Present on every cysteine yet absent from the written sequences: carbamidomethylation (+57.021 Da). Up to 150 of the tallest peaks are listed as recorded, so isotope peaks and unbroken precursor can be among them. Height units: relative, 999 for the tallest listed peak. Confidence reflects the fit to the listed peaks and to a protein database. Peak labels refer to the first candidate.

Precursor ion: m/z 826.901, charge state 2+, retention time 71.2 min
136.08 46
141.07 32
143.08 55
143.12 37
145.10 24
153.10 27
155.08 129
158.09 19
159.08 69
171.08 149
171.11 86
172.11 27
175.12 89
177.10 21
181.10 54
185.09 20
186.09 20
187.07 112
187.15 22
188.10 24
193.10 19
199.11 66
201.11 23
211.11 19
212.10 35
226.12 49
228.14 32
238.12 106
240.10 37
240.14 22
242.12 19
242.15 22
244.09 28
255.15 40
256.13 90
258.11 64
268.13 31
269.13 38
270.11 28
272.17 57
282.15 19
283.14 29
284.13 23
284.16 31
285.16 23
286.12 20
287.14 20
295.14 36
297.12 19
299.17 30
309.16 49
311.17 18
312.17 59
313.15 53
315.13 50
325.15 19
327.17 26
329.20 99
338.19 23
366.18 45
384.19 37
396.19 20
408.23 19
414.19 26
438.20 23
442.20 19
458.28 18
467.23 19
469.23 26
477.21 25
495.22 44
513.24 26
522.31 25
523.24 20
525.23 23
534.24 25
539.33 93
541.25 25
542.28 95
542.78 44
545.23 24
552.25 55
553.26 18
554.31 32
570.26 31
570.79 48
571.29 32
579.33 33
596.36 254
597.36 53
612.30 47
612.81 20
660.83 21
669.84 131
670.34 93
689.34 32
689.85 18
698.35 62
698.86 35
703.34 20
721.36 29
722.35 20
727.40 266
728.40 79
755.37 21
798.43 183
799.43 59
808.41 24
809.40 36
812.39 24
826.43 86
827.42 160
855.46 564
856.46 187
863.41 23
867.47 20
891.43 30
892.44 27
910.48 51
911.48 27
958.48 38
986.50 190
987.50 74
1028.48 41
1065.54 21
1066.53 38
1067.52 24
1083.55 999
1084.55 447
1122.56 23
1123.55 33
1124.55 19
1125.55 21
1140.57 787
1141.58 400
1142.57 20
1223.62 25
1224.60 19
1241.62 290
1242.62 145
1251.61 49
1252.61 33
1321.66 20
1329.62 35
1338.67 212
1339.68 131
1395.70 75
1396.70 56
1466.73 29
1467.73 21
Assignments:
143.12,internal-LG-CO
155.08,internal-GP
158.09,y1-NH3
159.08,a2
171.11,internal-LG
175.12,y1
181.10,internal-PT-H2O
187.07,b2
199.11,internal-PT
226.12,internal-AGP
238.12,internal-GPT-H2O
240.10,b3-H2O
255.15,y2-NH3
256.13,internal-GPT
258.11,b3
272.17,y2
286.12,internal-GPM
287.14,a4
297.12,b4-H2O
312.17,y3-NH3
313.15,internal-GPTG
315.13,b4
327.17,internal-AGPT
329.20,y3
495.22,b6-H2O
513.24,b6
522.31,y5-NH3
539.33,y5
541.25,internal-PTGPMG
542.28,y11++
542.78,y11++ iso1
545.23,internal-PMGAMG
552.25,b7-H2O
570.26,b7
570.79,y12++
571.29,y12++ iso1
579.33,y6-NH3
596.36,y6
597.36,y6 iso1
612.30,y13-H2O++
660.83,y14-H2O++
669.84,y14++
670.34,y14++ iso1
689.34,y15-H2O++
689.85,y15-H2O++ iso1
698.35,y15++
698.86,y15++ iso1
727.40,y7
728.40,y7 iso1
798.43,y8
799.43,y8 iso1
855.46,y9
856.46,y9 iso1
986.50,y10
987.50,y10 iso1
1066.53,y11-NH3
1083.55,y11
1084.55,y11 iso1
1123.55,y12-NH3
1124.55,y12-NH3 iso1
1125.55,y12-NH3 iso2
1140.57,y12
1141.58,y12 iso1
1142.57,y12 iso2
1223.62,y13-H2O
1224.60,y13-NH3
1241.62,y13
1242.62,y13 iso1
1338.67,y14
1339.68,y14 iso1
1395.70,y15
1396.70,y15 iso1
1466.73,y16
1467.73,y16 iso1
Best match: GEAGPTGPMGAMGPLGPR
Match confidence: 0.99
Mods: none
Theoretical neutral mass: 1651.7810 Da
Matched intensity: 77%
Bond coverage: 15 of 17
Protein match: Collagen alpha-2(V) chain (COL5A2, P05997)
Protein positions: 321-338
Taxon: Homo sapiens
Precursor neutral mass: 1651.787 Da

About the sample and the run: Species of origin: Homo sapiens. Experimental condition: material: decellularized lung tissue. Protease used: trypsin. Data were collected with HCD fragmentation on Orbitrap Fusion Lumos.